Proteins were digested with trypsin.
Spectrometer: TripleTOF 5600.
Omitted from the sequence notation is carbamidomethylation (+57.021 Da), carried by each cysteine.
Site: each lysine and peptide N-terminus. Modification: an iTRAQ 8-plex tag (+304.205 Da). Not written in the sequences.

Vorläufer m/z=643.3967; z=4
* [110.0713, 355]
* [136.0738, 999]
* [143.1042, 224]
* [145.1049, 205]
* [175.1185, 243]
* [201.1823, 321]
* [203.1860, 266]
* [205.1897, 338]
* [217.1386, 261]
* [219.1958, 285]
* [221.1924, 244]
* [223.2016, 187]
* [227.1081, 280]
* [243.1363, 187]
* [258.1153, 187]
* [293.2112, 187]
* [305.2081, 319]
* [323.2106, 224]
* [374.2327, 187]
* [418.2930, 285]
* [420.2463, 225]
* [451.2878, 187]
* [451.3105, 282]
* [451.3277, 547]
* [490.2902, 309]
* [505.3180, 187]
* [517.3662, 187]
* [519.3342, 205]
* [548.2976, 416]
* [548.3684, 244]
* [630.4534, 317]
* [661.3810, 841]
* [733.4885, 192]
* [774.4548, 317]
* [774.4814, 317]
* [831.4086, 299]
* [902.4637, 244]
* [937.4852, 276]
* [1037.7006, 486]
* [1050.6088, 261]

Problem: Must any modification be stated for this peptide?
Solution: None.

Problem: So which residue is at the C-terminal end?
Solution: K, lysine.

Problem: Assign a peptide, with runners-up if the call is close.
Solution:
* DQLIYLLEQLPGKK: secure, 99%

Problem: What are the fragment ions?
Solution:
- Imm-Y, 136.0738
- b1, 420.2463
- y1, 451.3105
- b2, 548.2976
- b3, 661.3810
- b4, 774.4548
- y4, 1037.7006
- b6, 1050.6088

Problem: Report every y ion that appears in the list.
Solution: y1 and y4.

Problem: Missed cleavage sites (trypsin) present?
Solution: The sequence shows 1: after K13.

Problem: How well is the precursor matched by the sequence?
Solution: The error is -1.3 ppm, given a calculated m/z of 643.3976.

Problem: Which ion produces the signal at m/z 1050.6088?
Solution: The signal at m/z 1050.6088 corresponds to b6, namely the first 6 residues (DQLIYL), charge 1+.